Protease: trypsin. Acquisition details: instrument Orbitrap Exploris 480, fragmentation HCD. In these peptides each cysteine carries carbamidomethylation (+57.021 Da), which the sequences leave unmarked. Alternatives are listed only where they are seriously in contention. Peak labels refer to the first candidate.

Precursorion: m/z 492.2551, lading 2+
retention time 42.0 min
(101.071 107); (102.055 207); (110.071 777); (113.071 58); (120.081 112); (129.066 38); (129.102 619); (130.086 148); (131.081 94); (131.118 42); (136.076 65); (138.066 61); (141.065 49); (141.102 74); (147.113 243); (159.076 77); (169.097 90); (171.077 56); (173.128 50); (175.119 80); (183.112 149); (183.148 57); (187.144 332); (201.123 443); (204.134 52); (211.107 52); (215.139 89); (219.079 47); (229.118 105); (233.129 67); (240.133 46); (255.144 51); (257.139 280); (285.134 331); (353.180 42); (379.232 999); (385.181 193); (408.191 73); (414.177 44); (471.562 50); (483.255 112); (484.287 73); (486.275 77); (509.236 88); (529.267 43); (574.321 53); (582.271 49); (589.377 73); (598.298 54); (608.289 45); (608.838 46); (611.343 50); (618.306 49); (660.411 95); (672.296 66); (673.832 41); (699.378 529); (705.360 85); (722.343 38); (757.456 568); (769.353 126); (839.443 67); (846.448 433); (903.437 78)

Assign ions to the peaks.
175.119  y1 +R
529.267  y4 +EQP
699.378  y6 +GI
846.448  y7 +F
285.134  b2 +HF
255.144  y2-NH3
257.139  a2
483.255  precursor-H2O++
101.071  immonium Q
102.055  immonium E
110.071  immonium H
120.081  immonium F

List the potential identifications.
* HFGIEQPR 0.99

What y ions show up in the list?
y1, y4, y6 and y7.